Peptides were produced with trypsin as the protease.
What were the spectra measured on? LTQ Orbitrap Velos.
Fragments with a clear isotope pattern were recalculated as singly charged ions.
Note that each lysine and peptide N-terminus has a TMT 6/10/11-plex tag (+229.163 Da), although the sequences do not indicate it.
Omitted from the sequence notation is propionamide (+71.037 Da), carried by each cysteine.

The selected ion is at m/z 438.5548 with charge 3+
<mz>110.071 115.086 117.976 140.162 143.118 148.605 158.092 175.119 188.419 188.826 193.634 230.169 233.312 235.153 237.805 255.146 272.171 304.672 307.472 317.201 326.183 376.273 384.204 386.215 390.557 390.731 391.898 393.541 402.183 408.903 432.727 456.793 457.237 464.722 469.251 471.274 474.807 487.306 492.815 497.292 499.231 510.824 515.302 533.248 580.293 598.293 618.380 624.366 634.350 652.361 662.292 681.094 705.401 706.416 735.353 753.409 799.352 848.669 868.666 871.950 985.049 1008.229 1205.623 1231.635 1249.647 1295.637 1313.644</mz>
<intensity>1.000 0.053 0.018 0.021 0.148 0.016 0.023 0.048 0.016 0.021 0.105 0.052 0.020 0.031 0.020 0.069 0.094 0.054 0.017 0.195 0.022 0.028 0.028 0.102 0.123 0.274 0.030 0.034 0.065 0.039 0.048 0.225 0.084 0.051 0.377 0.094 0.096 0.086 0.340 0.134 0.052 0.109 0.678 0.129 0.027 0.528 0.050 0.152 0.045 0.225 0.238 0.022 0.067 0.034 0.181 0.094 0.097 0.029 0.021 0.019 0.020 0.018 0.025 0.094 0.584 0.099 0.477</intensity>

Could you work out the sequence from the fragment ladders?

From precursor m/z 438.5548 and charge 3+, the neutral mass comes to 1312.643 Da.

y-ion series, C-terminus onward, starting at 19.018 (water plus a proton):
y1 175.119: +156.101 = R
y2 272.171: +97.052 = P
y3 386.215: +114.044 = N
y4 533.248: +147.033 = M(+15.99)
y5 662.292: +129.044 = E
y6 799.352: +137.060 = H
Step from the final y ion to the whole peptide (MH+): 514.30 = a gap that fits E + R, or V + W, after taking off the terminal +229.16 (order open)

b ions in order from the N-terminus, measured from a proton (1.007):
b1 317.201: +316.194 = S with the terminal +229.16
b3 515.302: +198.101 = a gap that fits P + T (order open)
b4 652.361: +137.059 = H

These singly charged ions give only part of the sequence: S[gap 198.101]HEM[Oxidation]NPR.

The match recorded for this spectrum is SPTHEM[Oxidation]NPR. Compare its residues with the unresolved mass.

198.101: PT, 198.100 by calculation
Whole peptide: calculated 1312.640 Da, measured 1312.643.

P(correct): 99%
Interpreted peaks: 175.12: y1; 272.17: y2; 386.22: y3; 533.25: y4; 662.29: y5; 799.35: y6; 499.23: y8^2; 317.20: b1; 515.30: b3; 652.36: b4; 464.72: b6^2; 158.09: y1-NH3; 255.15: y2-NH3; 469.25: y4-CH4SO; 598.29: y5-CH4SO; 735.35: y6-CH4SO; 497.29: b3-H2O; 634.35: b4-H2O; 487.31: a3; 624.37: a4; 1313.64: precursor; 110.07: immonium H; 230.17: cleaved tag